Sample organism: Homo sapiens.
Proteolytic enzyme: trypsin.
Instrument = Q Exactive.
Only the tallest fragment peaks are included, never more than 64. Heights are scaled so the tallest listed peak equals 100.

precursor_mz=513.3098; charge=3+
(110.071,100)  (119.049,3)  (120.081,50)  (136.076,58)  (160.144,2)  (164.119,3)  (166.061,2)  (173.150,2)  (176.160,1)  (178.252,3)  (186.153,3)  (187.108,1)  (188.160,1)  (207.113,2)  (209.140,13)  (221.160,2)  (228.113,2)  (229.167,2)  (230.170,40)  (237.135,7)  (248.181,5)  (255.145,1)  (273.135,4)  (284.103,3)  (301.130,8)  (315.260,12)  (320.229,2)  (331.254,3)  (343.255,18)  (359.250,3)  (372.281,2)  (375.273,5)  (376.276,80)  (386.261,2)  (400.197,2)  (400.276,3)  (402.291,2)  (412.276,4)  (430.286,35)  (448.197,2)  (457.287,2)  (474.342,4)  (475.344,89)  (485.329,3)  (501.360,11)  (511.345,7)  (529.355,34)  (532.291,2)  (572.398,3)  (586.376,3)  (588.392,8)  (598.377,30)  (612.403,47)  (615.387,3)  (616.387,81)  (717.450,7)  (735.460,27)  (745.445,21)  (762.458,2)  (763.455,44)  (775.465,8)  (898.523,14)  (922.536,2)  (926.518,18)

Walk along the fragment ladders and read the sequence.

The precursor has m/z 513.3098 and charge 3+, which gives a neutral mass of 1536.908 Da.

From the C-terminus, the y series, with water plus one proton (19.018) as its origin:
y1 376.276: +357.258 = K(+229.16)
y2 475.344: +99.068 = V
y3 612.403: +137.059 = H
y4 775.465: +163.062 = Y
y5 922.536: +147.071 = F
Step from the last y ion to MH+: 615.38 = a gap, left open

Reading the b ions from the N-terminus, with a proton (1.007) as the start:
b1 343.255: +342.248 = L/I with the terminal +229.16
b2 430.286: +87.031 = S
b3 529.355: +99.069 = V
b4 616.387: +87.032 = S
b5 763.455: +147.068 = F
b6 926.518: +163.063 = Y
Spacing between the final b ion and MH+ minus water: 593.39 = a gap, left open

We match the spectrum to [TMT6plex]-ISVSFYHVK[TMT6plex], calculated mass 1536.907 Da. These steps cannot tell L from I.

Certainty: near certain, 99%
Ion assignments: {"110.071": "imm H", "120.081": "imm F", "136.076": "imm Y", "187.108": "SV internal", "209.140": "HV-CO internal", "230.170": "cleaved tag", "237.135": "HV internal", "273.135": "YH-CO internal", "301.130": "YH internal", "315.260": "a1", "343.255": "b1", "359.250": "y1-NH3", "376.276": "y1", "400.197": "YHV internal", "402.291": "a2", "412.276": "b2-H2O", "430.286": "b2", "448.197": "FYH internal", "475.344": "y2", "501.360": "a3", "511.345": "b3-H2O", "529.355": "b3", "532.291": "b7^2+", "588.392": "a4", "598.377": "b4-H2O", "612.403": "y3", "616.387": "b4", "735.460": "a5", "745.445": "b5-H2O", "763.455": "b5", "775.465": "y4", "898.523": "a6", "922.536": "y5", "926.518": "b6"}